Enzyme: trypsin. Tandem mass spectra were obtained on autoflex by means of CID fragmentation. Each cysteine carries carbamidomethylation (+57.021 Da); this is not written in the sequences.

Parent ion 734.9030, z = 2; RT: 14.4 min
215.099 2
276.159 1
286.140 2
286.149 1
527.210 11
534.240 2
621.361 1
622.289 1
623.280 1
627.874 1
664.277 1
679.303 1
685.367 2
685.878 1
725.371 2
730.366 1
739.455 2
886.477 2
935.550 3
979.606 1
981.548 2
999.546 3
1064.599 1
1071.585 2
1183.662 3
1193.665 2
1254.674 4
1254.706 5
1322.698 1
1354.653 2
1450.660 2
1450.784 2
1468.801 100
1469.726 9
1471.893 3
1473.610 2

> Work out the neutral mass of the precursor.
1467.791 Da [(m/z − 1.00728) × 2].

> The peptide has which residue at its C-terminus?
Lysine, K.

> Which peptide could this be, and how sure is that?
#1 VDALALRPVEEEK - very strong

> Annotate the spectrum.
276.159 -> y2; 534.240 -> y4; 730.366 -> y6; 886.477 -> y7; 999.546 -> y8; 1183.662 -> y10; 1254.706 -> y11; 685.367 -> y12 2+; 215.099 -> b2; 286.140 -> b3; 739.455 -> b7; 935.550 -> b9; 1064.599 -> b10; 1193.665 -> b11; 1322.698 -> b12; 981.548 -> y8-H2O; 1468.801 -> p

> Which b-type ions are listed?
b2, b3, b7, b9, b10, b11 and b12.